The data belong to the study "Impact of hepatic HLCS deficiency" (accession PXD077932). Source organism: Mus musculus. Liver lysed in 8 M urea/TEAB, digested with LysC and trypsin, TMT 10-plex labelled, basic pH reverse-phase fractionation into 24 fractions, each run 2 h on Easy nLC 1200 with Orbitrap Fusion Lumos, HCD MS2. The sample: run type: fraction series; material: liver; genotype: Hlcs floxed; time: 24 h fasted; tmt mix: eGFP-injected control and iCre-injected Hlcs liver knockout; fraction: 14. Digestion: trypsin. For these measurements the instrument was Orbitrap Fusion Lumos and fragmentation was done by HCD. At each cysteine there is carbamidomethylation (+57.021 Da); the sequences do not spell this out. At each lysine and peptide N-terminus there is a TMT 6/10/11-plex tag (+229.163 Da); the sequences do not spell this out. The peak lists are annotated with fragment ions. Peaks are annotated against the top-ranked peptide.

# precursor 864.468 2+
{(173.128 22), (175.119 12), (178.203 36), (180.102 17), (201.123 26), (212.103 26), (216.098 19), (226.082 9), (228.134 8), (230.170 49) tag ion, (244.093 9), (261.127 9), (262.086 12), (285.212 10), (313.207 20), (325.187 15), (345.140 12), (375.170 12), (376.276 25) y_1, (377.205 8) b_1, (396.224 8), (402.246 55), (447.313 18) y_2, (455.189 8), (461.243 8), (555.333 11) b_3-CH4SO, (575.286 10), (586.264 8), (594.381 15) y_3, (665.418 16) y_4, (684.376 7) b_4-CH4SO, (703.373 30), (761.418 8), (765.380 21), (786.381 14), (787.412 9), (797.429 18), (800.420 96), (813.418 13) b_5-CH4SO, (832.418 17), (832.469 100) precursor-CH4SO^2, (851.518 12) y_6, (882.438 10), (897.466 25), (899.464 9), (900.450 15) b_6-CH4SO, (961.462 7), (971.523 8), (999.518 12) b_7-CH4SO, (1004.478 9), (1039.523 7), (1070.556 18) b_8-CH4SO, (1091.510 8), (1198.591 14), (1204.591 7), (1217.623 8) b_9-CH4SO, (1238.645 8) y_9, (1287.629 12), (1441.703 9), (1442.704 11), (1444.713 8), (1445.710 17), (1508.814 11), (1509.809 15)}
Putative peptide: M[Oxidation]LEEESVAFAK, probability 0.90
PTMs: oxidation on M1; Molecular formula: C71[13C]8H128N14[15N]2O24S; Explained intensity: 30%; Backbone bonds with an ion: 7 of 10; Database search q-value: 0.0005; Source protein: Septin-10 (Septin10, Q8C650); Residues: 385-395; Neutral mass: 1726.921 Da